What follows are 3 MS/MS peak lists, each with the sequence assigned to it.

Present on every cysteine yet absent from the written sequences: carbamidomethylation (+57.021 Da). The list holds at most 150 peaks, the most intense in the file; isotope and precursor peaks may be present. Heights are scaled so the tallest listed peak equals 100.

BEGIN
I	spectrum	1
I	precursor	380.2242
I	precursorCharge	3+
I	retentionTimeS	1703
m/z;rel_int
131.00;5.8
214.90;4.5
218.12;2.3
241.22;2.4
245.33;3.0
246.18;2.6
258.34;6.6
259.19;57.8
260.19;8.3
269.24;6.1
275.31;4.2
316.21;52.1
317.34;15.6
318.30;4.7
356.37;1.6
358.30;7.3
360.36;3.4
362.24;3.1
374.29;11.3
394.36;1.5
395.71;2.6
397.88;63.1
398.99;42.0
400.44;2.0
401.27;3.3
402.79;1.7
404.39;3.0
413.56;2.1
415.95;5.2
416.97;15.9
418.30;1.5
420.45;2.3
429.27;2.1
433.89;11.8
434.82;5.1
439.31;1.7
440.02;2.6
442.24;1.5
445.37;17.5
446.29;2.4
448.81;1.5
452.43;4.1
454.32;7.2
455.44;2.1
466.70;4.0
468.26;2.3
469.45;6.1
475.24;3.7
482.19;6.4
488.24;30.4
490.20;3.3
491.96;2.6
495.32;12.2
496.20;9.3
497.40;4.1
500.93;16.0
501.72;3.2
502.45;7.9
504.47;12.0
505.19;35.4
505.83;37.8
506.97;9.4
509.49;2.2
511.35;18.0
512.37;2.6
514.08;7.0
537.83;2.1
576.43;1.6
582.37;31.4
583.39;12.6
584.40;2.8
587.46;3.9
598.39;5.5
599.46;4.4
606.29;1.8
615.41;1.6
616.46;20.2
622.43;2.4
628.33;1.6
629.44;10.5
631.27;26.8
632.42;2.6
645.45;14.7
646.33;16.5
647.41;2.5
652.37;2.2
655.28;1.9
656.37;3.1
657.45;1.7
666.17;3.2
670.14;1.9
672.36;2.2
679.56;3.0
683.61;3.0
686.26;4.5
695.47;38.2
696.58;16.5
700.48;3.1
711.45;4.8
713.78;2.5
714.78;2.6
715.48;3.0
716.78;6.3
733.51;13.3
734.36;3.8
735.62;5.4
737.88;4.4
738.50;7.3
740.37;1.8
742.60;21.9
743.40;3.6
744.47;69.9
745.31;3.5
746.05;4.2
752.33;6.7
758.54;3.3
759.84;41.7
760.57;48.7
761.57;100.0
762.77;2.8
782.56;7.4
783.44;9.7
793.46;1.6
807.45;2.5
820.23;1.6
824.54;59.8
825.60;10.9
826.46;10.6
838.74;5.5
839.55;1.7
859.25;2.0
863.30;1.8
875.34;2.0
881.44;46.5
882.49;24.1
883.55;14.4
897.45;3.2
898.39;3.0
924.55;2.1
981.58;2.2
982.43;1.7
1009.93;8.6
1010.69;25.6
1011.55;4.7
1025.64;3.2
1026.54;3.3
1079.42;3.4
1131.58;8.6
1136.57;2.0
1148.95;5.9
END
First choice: LQGEISHVKK
Confidence: 0.99
Next best: n/a
Mods: none
Calculated monoisotopic mass: 1137.6506 Da
Stretches of unproven order: L1-G3, V8-K10
Peak labels: z3 (358.30), z4 (495.32), z5 (582.37), z6 (695.47), z7 (824.54), c3 (316.21), c4 (445.37), c6 (645.45), z2 or c2 (259.19), z9++ or c9++ (505.19), c8 or z8 (881.44)

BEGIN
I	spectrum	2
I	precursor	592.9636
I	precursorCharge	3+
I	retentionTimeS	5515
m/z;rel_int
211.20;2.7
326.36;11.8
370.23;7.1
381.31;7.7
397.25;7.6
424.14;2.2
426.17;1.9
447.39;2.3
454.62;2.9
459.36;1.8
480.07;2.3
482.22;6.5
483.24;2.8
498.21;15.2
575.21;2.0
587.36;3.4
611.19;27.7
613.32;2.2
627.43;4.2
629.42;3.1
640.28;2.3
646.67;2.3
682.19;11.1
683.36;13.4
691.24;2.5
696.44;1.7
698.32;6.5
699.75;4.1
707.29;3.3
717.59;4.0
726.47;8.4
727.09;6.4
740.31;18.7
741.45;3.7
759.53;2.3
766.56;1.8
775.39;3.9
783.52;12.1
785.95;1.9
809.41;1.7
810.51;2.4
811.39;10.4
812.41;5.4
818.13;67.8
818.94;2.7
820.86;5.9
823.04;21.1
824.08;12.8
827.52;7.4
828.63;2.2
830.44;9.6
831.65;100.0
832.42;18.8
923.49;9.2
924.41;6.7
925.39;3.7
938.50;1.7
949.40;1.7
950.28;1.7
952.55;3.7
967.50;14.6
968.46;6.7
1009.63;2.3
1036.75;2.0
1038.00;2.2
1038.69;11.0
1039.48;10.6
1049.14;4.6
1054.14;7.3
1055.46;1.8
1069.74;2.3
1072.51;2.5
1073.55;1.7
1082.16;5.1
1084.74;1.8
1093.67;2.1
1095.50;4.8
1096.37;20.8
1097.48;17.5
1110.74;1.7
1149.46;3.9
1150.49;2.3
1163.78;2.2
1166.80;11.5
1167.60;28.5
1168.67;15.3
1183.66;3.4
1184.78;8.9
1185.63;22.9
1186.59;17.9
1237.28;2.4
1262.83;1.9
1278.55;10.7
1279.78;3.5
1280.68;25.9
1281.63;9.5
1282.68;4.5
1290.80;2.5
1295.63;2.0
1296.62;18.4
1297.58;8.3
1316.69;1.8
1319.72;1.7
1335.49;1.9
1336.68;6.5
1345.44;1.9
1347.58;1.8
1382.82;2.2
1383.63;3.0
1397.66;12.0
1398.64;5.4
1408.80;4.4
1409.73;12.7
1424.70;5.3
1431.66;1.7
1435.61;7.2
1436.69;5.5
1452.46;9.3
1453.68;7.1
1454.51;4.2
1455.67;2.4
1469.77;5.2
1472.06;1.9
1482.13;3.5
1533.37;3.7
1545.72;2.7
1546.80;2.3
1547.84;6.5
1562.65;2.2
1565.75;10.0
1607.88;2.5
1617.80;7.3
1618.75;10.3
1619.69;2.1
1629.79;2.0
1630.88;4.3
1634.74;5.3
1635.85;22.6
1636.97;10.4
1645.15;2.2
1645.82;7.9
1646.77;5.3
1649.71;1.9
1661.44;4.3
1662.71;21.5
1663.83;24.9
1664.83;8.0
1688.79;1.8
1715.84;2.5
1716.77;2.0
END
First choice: TNHQLENLEAETAPLP
Confidence: 0.99
Next best: n/a
Mods: none
Calculated monoisotopic mass: 1775.8690 Da
Stretches of unproven order: L5-E6, N7-L8, A13-P14, L15-P16
Peak labels: z5 (482.22), z7 (682.19), z8 (811.39), z12 (1280.68), z14 (1545.72), z15++ (830.44), c3 (370.23), c4 (498.21), c6 (740.31), c8 (967.50), c9 (1096.37), c10 (1167.60), c12 (1397.66), c14 (1565.75), c14++ (783.52), z6 or c5 (611.19), c11 or y12 (1296.62)

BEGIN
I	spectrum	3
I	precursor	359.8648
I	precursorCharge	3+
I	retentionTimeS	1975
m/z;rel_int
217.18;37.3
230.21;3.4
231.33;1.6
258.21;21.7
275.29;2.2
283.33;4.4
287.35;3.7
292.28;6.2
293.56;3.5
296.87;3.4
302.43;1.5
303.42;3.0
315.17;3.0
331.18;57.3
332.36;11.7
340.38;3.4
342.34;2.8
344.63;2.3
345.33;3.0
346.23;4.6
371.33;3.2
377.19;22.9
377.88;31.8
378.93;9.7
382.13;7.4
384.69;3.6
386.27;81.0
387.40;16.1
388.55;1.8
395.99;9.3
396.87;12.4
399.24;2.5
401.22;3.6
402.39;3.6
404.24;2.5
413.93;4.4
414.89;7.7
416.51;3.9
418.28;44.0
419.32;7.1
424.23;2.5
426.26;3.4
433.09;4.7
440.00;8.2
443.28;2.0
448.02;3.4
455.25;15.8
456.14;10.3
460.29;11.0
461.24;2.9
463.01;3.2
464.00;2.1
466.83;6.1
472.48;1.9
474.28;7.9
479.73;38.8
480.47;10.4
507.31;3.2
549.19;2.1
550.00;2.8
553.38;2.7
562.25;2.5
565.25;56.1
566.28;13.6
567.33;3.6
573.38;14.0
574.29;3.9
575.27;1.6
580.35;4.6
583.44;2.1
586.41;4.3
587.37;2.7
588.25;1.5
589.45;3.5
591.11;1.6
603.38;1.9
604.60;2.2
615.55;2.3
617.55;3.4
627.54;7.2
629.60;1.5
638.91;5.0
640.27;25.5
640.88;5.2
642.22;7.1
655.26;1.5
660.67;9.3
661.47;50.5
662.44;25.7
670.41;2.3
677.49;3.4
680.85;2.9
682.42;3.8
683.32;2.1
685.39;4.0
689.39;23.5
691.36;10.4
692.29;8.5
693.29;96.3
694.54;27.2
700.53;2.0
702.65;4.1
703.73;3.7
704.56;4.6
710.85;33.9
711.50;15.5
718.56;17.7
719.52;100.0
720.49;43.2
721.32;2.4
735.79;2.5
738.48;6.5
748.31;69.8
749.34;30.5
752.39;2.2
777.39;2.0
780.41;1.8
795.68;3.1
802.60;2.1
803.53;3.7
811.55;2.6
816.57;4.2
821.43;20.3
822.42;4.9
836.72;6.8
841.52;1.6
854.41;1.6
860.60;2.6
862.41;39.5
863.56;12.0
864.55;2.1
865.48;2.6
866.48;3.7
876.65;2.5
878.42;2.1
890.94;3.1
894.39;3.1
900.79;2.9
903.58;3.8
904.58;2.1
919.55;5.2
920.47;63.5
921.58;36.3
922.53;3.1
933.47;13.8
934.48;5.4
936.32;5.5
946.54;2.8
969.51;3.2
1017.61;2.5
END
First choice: KANSFQQVR
Confidence: 0.99
Next best: n/a
Mods: none
Calculated monoisotopic mass: 1076.5727 Da
Stretches of unproven order: none
Peak labels: z2 (258.21), z3 (386.27), z5 (661.47), z6 (748.31), z7 (862.41), z8 (933.47), c2 (217.18), c3 (331.18), c4 (418.28), c5 (565.25), c6 (693.29), c7 (821.43), c8 (920.47)

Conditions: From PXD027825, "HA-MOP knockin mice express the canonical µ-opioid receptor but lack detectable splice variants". The sample comes from Mus musculus. Experimental condition: material: brain HA immunoprecipitate, HA-MOP gel band; genotype: HA-MOP knock-in (HA-tagged Oprm1); treatment: fentanyl; dose: 300 µg/kg i.p; time: 15 min; extract: anti-HA immunoprecipitation, in-gel tryptic digest. Cleavage enzyme: trypsin. The instrument in this experiment was LTQ Orbitrap Velos; ions were fragmented by ETD. Fragment tolerance: 0.5 m/z.